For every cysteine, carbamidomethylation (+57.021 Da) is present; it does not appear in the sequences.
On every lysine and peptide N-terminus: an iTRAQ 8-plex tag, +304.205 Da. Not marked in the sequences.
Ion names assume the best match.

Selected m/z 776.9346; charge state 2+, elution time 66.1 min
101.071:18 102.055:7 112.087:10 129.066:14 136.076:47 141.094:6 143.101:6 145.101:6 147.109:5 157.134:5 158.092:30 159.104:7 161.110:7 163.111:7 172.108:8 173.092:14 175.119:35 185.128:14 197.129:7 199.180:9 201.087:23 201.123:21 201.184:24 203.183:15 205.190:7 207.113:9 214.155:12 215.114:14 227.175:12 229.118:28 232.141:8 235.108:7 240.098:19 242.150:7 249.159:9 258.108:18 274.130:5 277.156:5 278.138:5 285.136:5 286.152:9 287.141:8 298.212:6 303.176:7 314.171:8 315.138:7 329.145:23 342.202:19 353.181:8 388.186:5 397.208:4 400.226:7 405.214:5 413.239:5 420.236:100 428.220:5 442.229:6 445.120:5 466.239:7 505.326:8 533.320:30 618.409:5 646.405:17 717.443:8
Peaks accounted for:
- 420.236: b1
- 136.076: imm(Y)
- 175.119: y1
- 533.320: b2
- 158.092: y1-NH3
- 329.145: AEQ internal
- 101.071: imm(Q)
- 646.405: b3
- 215.114: y2-NH3
- 112.087: imm(R-NH3)
- 286.152: y3-NH3
- 232.141: y2
- 505.326: a2
- 314.171: LAE internal
- 717.443: b4
- 303.176: y3
- 102.055: imm(E)
- 466.239: y4
- 442.229: LAEQ internal
- 298.212: LLA internal
- 618.409: a3
- 405.214: QLY internal
Match: DLLAEQLYAGR (99%)
Monoisotopic mass: 1551.8564 Da; Precursor mass error: -1.1 ppm; Share of listed intensity explained: 49%; From protein: Protein THEM6 (Them6, Q5XIE1); Protein positions: 43-53; Neutral mass: 1551.855 Da

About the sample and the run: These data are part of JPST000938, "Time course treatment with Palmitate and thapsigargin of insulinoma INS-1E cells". The sample comes from Rattus rattus. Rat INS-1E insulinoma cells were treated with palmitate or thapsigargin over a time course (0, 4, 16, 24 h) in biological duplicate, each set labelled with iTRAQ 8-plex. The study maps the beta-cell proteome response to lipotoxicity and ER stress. Sample details: material: INS-1E insulinoma cells; strain: INS-1E. The peptides result from digestion with trypsin. Fragmentation by HCD; spectra measured on LTQ Orbitrap Velos.